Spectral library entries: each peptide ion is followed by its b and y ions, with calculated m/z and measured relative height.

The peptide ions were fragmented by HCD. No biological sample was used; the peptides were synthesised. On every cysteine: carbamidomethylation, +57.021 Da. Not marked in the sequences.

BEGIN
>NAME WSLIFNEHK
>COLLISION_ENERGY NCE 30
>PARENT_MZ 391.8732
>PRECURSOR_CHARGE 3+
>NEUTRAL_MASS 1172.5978
M/Z,INTENSITY,ion
142.589,0.03,y_2²⁺
147.113,0.25,y_1
274.119,0.09,b_2
284.172,0.57,y_2
337.666,0.11,y_5²⁺
387.203,0.06,b_3
394.208,0.17,y_6²⁺
413.214,0.14,y_3
450.751,0.03,y_7²⁺
527.257,0.57,y_4
674.326,1.00,y_5
787.410,0.41,y_6
END

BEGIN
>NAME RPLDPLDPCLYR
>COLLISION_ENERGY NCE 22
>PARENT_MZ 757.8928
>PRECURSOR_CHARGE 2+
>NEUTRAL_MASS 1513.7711
M/Z,INTENSITY,ion
175.119,0.02,y_1
254.161,0.02,b_2
482.272,0.53,b_4
708.350,1.00,y_5
807.436,0.91,b_7
1033.514,0.36,y_8
1261.625,0.02,y_10
1340.667,0.01,b_11
1358.677,0.02,y_11
END

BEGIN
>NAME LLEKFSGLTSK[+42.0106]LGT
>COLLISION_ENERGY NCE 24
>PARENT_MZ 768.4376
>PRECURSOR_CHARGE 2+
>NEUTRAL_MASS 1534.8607
M/Z,INTENSITY,ion
120.066,0.02,y_1
177.087,0.09,y_2
227.175,0.23,b_2
290.171,0.26,y_3
356.218,0.12,b_3
460.277,0.16,y_4
484.313,0.10,b_4
495.287,0.02,b_9²⁺
547.309,0.20,y_5
623.856,0.83,b_11²⁺
631.381,0.20,b_5
648.356,0.29,y_6
655.354,0.07,y_12²⁺
680.398,0.83,b_12²⁺
708.909,0.44,b_13²⁺
711.896,0.02,y_13²⁺
718.413,0.31,b_6
761.440,0.06,y_7
775.435,0.14,b_7
818.462,0.12,y_8
888.519,0.76,b_8
905.494,0.07,y_9
989.567,0.68,b_9
1052.562,0.07,y_10
1076.599,0.20,b_10
1180.657,0.11,y_11
1246.704,1.00,b_11
1309.700,0.17,y_12
1359.788,0.21,b_12
END

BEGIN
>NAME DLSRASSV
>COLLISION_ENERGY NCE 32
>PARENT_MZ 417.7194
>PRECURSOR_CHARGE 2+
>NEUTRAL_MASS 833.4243
M/Z,INTENSITY,ion
118.086,1.00,y_1
205.118,0.43,y_2
229.118,0.18,b_2
236.629,0.03,b_4²⁺
272.148,0.03,b_5²⁺
472.251,0.25,b_4
519.289,0.37,y_5
543.289,0.18,b_5
606.321,0.15,y_6
630.321,0.52,b_6
717.353,0.75,b_7
END

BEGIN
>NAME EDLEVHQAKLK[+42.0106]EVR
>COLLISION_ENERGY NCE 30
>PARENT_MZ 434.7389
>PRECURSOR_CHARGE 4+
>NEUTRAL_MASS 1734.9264
M/Z,INTENSITY,ion
175.119,0.10,y_1
245.077,0.03,b_2
274.187,0.28,y_2
343.713,0.07,y_5²⁺
358.161,0.04,b_3
384.228,1.00,y_9³⁺
403.230,0.17,y_3
407.761,0.10,y_6²⁺
417.251,0.44,y_10³⁺
443.279,0.22,y_7²⁺
460.265,0.27,y_11³⁺
497.960,0.28,y_12³⁺
507.309,0.30,y_8²⁺
536.302,0.06,y_13³⁺
573.336,0.32,y_4
575.838,0.60,y_9²⁺
625.372,0.22,y_10²⁺
686.420,0.24,y_5
689.894,0.20,y_11²⁺
814.515,0.07,y_6
885.552,0.14,y_7
1013.610,0.07,y_8
END

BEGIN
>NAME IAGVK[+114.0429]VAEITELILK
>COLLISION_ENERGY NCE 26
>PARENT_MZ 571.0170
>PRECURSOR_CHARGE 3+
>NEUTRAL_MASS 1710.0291
M/Z,INTENSITY,ion
147.113,0.09,y_1
185.128,0.53,b_2
187.144,0.01,y_3²⁺
242.150,0.09,b_3
260.197,0.14,y_2
292.182,0.01,b_5²⁺
341.218,0.10,b_4
341.716,0.03,b_6²⁺
358.731,0.12,y_6²⁺
373.281,0.10,y_3
377.235,0.09,b_7²⁺
415.273,0.16,y_7²⁺
441.756,0.18,b_8²⁺
479.795,0.02,y_8²⁺
486.365,0.13,y_4
498.298,0.19,b_9²⁺
515.313,0.05,y_9²⁺
548.822,0.07,b_10²⁺
564.847,0.02,y_10²⁺
583.356,0.10,b_5
613.343,0.04,b_11²⁺
615.408,0.27,y_5
669.885,0.06,b_12²⁺
682.425,0.16,b_6
685.916,0.46,y_11²⁺
716.455,1.00,y_6
726.427,0.02,b_13²⁺
735.451,0.10,y_12²⁺
753.462,0.13,b_7
763.961,0.97,y_13²⁺
799.480,0.79,y_14²⁺
829.539,0.44,y_7
882.504,0.43,b_8
958.582,0.36,y_8
995.588,0.06,b_9
1029.619,0.30,y_9
1128.688,0.14,y_10
1225.679,0.02,b_11
1338.763,0.01,b_12
END

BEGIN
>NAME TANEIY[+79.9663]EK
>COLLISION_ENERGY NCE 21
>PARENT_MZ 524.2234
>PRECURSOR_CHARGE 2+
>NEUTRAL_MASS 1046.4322
M/Z,INTENSITY,ion
147.113,0.04,y_1
173.092,0.57,b_2
276.155,0.03,y_2
287.135,0.09,b_3
416.178,0.17,b_4
438.181,0.51,y_6²⁺
473.700,0.10,y_7²⁺
519.185,0.34,y_3
529.262,0.07,b_5
632.269,0.35,y_4
761.312,0.10,y_5
772.291,0.02,b_6
875.355,1.00,y_6
901.334,0.01,b_7
946.392,0.08,y_7
END

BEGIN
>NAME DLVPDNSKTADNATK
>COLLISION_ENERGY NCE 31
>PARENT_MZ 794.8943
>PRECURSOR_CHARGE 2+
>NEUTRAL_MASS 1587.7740
M/Z,INTENSITY,ion
147.113,0.03,y_1
229.118,0.38,b_2
248.160,0.04,y_2
319.198,0.02,y_3
328.187,0.05,b_3
433.241,0.05,y_4
525.265,0.03,y_10²⁺
548.267,0.03,y_5
582.778,0.02,y_11²⁺
619.305,0.05,y_6
631.305,1.00,y_12²⁺
680.839,0.10,y_13²⁺
720.352,0.08,y_7
1049.522,0.08,y_10
1164.549,0.06,y_11
1261.602,0.46,y_12
END

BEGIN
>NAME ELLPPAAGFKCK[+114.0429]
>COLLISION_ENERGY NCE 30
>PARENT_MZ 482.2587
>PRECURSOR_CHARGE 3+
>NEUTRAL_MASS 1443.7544
M/Z,INTENSITY,ion
243.134,0.15,b_2
261.156,0.03,y_1
356.218,0.01,b_3
421.186,0.05,y_2
496.753,0.23,y_8²⁺
545.279,1.00,y_9²⁺
549.281,0.04,y_3
601.821,0.01,y_10²⁺
696.350,0.04,y_4
753.371,0.07,y_5
824.408,0.09,y_6
895.445,0.06,y_7
992.498,0.13,y_8
END

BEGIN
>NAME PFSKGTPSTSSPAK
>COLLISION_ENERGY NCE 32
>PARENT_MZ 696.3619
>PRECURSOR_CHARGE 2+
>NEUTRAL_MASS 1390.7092
M/Z,INTENSITY,ion
147.113,0.15,y_1
218.150,0.02,y_2
245.128,0.45,b_2
315.203,0.55,y_3
332.160,0.31,b_3
402.235,0.14,y_4
460.255,0.15,b_4
489.267,0.09,y_5
517.277,0.06,b_5
530.785,0.14,y_11²⁺
574.301,0.32,y_12²⁺
590.314,0.06,y_6
618.325,0.19,b_6
647.836,0.26,y_13²⁺
677.346,0.04,y_7
774.399,0.85,y_8
802.409,0.02,b_8
875.447,0.16,y_9
903.457,0.02,b_9
932.468,1.00,y_10
990.489,0.03,b_10
1060.563,0.25,y_11
1077.521,0.13,b_11
1147.595,0.59,y_12
1245.611,0.04,b_13
1294.664,0.08,y_13
END

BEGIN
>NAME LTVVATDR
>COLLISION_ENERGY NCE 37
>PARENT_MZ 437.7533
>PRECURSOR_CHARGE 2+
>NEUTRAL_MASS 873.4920
M/Z,INTENSITY,ion
175.119,0.67,y_1
215.139,0.27,b_2
290.146,0.05,y_2
314.207,0.01,b_3
391.194,0.14,y_3
462.231,0.79,y_4
561.299,1.00,y_5
660.367,0.75,y_6
761.415,0.28,y_7
END

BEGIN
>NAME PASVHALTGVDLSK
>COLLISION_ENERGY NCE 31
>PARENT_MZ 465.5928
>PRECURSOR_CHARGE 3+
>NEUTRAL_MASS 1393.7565
M/Z,INTENSITY,ion
147.113,0.78,y_1
169.097,0.14,b_2
234.145,0.30,y_2
246.632,1.00,b_5²⁺
256.129,0.06,b_3
282.150,0.73,b_6²⁺
338.692,0.11,b_7²⁺
347.229,0.22,y_3
355.198,0.12,b_4
417.727,0.07,b_9²⁺
462.256,0.16,y_4
467.261,0.06,b_10²⁺
492.257,0.18,b_5
520.790,0.29,y_10²⁺
524.775,0.21,b_11²⁺
561.324,0.09,y_5
563.294,0.23,b_6
570.325,0.06,y_11²⁺
613.841,0.14,y_12²⁺
618.346,0.32,y_6
649.359,0.34,y_13²⁺
676.378,0.05,b_7
719.393,0.54,y_7
832.477,0.23,y_8
903.515,0.19,y_9
933.515,0.03,b_10
1040.573,0.03,y_10
1048.542,0.05,b_11
END